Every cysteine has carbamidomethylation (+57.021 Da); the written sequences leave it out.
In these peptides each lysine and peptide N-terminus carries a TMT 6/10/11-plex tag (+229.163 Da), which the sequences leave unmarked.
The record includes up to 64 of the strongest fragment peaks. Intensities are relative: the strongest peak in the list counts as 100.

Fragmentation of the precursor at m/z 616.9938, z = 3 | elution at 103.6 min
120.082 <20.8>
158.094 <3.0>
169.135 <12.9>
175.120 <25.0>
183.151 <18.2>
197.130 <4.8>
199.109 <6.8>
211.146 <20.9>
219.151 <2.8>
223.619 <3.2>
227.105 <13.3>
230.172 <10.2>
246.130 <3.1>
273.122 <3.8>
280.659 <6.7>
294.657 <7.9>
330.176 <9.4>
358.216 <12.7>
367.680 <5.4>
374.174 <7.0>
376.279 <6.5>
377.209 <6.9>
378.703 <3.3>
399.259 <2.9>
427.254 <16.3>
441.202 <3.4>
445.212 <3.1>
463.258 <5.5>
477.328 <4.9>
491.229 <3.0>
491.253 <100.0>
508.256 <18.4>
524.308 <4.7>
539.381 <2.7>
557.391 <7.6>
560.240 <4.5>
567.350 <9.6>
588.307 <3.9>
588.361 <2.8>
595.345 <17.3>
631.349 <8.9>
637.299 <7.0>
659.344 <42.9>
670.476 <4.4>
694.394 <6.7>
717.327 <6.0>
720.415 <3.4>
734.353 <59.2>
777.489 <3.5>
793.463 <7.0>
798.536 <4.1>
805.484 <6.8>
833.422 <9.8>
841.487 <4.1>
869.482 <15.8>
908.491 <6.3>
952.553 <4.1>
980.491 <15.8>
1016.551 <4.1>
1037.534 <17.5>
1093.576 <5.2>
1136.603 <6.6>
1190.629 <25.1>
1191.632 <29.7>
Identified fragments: {"imm(F)": 120.082, "y1-NH3": 158.094, "int. VP-CO": 169.135, "y1": 175.120, "int. PL-CO": 183.151, "int. VP": 197.130, "int. PE-CO": 199.109, "int. PL": 211.146, "int. PE": 227.105, "whole tag": 230.172, "y2-NH3": 273.122, "int. PLF": 358.216, "y6^2+": 367.680, "int. PEF": 374.174, "b1": 377.209, "b2-CH4SO": 427.254, "int. PEFA": 445.212, "a2": 463.258, "y4-NH3": 491.229, "b2": 491.253, "y4": 508.256, "b3-CH4SO": 524.308, "int. PEFAD": 560.240, "b3": 588.307, "b4-CH4SO": 595.345, "a4": 631.349, "y5": 637.299, "b4": 659.344, "y6-NH3": 717.327, "y6": 734.353, "b6-CH4SO": 805.484, "y7": 833.422, "a6": 841.487, "b6": 869.482, "b7-CH4SO": 952.553, "y8": 980.491, "b7": 1016.551, "y9": 1093.576, "y10": 1190.629, "y10 isotope": 1191.632}
Likeliest peptide: M[+15.9949]NPAPLFVPEFADR - 99%
Modifications: oxidation on M1
Calculated mass: 1847.9443 Da
Mass error: +8.3 ppm
Bond coverage: 11 of 13
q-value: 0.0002
From protein: 3-hydroxyacyl-CoA dehydrogenase NAD-binding (Dhaf_4532, B8FWN5)
Location: 70-83
Species: Desulfitobacterium hafniense
Precursor neutral mass: 1847.960 Da

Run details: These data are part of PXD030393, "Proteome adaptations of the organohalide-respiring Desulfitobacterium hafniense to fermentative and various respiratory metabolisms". Sampled organism(s): Desulfitobacterium hafniense DCB-2. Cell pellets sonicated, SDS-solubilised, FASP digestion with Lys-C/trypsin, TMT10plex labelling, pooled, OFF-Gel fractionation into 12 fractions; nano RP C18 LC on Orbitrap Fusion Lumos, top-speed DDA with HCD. Sample conditions: strain: DCB-2; material: cells; extract: OFF-Gel peptide fraction; fraction: 02. The digestion used trypsin. Mass spectrometer Orbitrap Fusion Lumos, fragmentation HCD.